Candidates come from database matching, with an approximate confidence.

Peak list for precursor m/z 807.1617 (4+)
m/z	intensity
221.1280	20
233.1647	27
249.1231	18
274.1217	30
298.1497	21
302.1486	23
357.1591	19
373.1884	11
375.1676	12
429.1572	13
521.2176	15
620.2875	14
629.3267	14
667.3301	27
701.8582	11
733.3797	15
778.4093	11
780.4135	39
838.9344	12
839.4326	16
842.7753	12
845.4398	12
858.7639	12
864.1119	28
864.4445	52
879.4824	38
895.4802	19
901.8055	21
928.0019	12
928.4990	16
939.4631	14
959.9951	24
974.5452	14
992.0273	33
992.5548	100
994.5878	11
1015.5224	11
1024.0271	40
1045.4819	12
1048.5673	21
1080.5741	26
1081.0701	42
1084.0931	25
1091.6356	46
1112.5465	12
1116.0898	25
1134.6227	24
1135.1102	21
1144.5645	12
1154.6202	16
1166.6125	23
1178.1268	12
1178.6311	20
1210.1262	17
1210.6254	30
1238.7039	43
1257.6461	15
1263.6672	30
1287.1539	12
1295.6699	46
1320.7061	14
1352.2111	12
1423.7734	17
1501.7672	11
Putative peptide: MAATFIGNSTAIQELFKRISEQFTAM[Oxidation]FR as its M+1 isotope [high]
Formula: C144H226N38O42S2
Monoisotopic mass: 3223.6158 Da
Explained intensity: 49%
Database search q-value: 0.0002
Protein match: Tubulin beta-4A chain (Tubb4a, Q9D6F9)
Location: 363-390
Species: Mus musculus
Observed mass: 3224.618 Da (M+1 peak)
Order not shown by the fragments: M1-A3, G7-N8, F16-S20, E21-R28
Peak identities: y(8)+ 1045.48, y(13)++ 838.93, y(14)++ 895.48, y(15)++ 960.00, y(16)++ 1024.03, y(17)++ 1080.57, y(18)++ 1116.09, y(19)++ 1166.61, y(20)++ 1210.13, y(22)++ 1295.67, y(22)+++ 864.11, y(23)++ 1352.21, y(23)+++ 901.81, b(3)+ 274.12, b(4)+ 375.17, y(15)-CH4SO++ 928.00, y(16)-CH4SO++ 992.03, y(16)-NH3++ 1015.52, y(17)-CH4SO++ 1048.57, y(18)-CH4SO++ 1084.09, y(20)-CH4SO++ 1178.13, y(22)-CH4SO++ 1263.67, y(22)-NH3++ 1287.15, b(4)-H2O+ 357.16, b(22)-NH3++ 1210.63, y(13)++ iso1 839.43, y(22)+++ iso1 864.44, y(15)-CH4SO++ iso1 928.50, y(17)++ iso1 1081.07, y(20)-CH4SO++ iso1 1178.63

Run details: Origin (species): Mus musculus. The sample: genotype: wild type. Enzyme used for proteolysis: trypsin. Instrument used: Q Exactive Plus. Fragmentation used: HCD.